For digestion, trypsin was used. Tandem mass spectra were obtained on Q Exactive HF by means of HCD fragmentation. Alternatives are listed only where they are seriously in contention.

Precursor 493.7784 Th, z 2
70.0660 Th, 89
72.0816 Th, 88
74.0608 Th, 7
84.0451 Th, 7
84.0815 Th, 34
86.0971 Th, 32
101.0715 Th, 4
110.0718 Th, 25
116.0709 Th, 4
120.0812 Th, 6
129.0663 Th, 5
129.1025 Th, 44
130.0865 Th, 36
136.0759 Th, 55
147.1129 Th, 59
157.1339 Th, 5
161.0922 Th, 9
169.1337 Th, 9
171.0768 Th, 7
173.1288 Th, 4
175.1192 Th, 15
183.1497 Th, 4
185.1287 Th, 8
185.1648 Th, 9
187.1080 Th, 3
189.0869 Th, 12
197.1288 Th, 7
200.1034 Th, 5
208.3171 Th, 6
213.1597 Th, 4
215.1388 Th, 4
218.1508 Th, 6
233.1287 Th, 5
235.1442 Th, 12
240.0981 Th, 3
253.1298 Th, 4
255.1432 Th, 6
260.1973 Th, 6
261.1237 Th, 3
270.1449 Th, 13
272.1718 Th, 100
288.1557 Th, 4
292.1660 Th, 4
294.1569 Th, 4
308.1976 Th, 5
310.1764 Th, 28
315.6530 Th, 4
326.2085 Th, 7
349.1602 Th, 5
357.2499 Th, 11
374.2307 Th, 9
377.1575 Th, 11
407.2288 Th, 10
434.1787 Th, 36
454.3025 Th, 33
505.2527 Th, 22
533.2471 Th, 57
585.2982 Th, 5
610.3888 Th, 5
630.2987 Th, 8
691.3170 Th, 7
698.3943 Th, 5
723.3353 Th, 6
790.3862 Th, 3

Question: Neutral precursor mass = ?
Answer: From (m/z − 1.00728) × 2 we get 985.542 Da.

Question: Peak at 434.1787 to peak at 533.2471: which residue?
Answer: Delta = 99.0684; match: valine (V) (residue mass 99.0684).

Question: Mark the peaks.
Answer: 147.1129 [y1]; 260.1973 [y2]; 357.2499 [y3]; 454.3025 [y4]; 610.3888 [y6]; 374.2307 [y7^2+]; 240.0981 [b2]; 377.1575 [b3]; 434.1787 [b4]; 533.2471 [b5]; 630.2987 [b6]; 315.6530 [b6^2+]; 129.1025 [y1-H2O]; 130.0865 [y1-NH3]; 84.0451 [a1]; 349.1602 [a3]; 505.2527 [a5]; 169.1337 [int(VP-CO)]; 197.1288 [int(VP)]; 294.1569 [int(HGV)]; 308.1976 [int(PPL)]; 70.0660 [imm P]; 72.0816 [imm V]; 84.0815 [imm K-NH3]; 86.0971 [imm L/I]; 101.0715 [imm Q]; 110.0718 [imm H]

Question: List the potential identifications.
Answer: [Gln->pyro-Glu]-QQHGVPPLK
Posterior probability: 99%

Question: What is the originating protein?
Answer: GLI pathosis related 2 (GLIPR2, A0ABI7WYC5), residues 22 to 30.

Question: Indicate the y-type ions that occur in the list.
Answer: y1, y2, y3, y4, y6 and y7.